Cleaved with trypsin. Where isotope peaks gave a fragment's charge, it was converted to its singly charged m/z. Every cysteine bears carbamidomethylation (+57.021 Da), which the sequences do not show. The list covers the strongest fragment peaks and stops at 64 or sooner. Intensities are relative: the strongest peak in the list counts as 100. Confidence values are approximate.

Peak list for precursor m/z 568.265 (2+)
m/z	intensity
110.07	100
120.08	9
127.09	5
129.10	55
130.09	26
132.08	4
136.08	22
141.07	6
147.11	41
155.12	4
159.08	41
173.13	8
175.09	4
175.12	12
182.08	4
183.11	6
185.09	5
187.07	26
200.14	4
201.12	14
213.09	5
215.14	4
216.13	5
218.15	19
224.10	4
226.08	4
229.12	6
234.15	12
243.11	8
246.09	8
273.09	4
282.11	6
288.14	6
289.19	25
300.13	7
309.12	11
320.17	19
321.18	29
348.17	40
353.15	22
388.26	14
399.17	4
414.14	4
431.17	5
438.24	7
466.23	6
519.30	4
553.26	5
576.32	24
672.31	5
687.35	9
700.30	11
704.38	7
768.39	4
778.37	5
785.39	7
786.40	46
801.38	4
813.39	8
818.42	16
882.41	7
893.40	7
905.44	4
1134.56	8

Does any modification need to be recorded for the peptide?
Negative.

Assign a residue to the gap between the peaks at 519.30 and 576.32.
Gap 57.02: glycine (G), residue mass 57.02.

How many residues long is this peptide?
The peptide has 11 residues.

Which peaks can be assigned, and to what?
147.11 y1, 218.15 y2, 289.19 y3, 388.26 y4, 519.30 y5, 576.32 y6, 704.38 y7, 818.42 y8, 187.07 b2, 129.10 y1-18, 130.09 y1-17, 200.14 y2-18, 201.12 y2-17, 687.35 y7-17, 414.14 b4-18, 159.08 a2, 288.14 int(GMV), 300.13 int(NQG), 431.17 int(MNQG)

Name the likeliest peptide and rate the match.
{"DAMNQGMVAAK": "secure"}

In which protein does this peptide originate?
Ribosomal RNA-processing protein 42 (LOC118273322, A0A9R0DAE0, Spodoptera frugiperda), residues 270 to 280; number of other genes with the same peptide: 1.

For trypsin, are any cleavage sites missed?
None present.

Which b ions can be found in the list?
b2.